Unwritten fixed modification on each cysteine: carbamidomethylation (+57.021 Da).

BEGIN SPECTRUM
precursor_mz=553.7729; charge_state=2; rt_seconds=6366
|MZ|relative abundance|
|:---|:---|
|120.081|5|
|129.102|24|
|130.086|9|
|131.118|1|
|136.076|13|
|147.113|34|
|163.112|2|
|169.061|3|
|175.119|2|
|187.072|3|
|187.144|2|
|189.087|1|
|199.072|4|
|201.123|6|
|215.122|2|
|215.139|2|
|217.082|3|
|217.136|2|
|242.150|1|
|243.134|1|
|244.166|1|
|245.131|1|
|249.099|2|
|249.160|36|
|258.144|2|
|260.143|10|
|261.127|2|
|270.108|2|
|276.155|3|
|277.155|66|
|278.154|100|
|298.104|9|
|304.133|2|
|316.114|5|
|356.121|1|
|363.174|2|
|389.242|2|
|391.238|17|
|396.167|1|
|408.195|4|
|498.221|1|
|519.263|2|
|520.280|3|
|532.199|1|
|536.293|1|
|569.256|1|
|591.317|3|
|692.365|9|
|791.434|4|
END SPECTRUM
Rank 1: (+42.01)-GSEVTAMLEK
Chance of being right: 0.85
Formula: C46H79N11O18S | Monoisotopic mass: 1105.5325 Da | Error: -1.2 ppm | Matched intensity: 28% | Bonds covered: 8 of 9 | Species: Homo sapiens | Order taken from the database: G1-S2
Ion assignments: 129.102 is y1-H2O, 130.086 is y1-NH3, 147.113 is y1, 169.061 is b2-H2O, 187.072 is b2, 258.144 is y2-H2O, 276.155 is y2, 298.104 is b3-H2O, 304.133 is int(TAM), 316.114 is b3, 389.242 is y3, 498.221 is b5-H2O, 520.280 is y4, 569.256 is b6-H2O, 591.317 is y5, 692.365 is y6, 791.434 is y7

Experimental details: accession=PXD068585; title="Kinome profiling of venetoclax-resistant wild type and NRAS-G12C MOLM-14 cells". This sample is of Homo sapiens origin. The study asks how acute myeloid leukemia cells become resistant to venetoclax and gilteritinib, with RAS pathway stimulation as the suspected cause. Kinome profiling by multiplexed kinase inhibitor bead enrichment compared MOLM-14 cells with wild type or G12C-mutant NRAS, either treatment-naive or venetoclax resistant. The sample: strain: MOLM-14; material: cells; genotype: NRAS G12C; extract: multiplexed kinase inhibitor bead enrichment. Digestion protease: trypsin. Instrument: Q Exactive HF (fragmentation by HCD).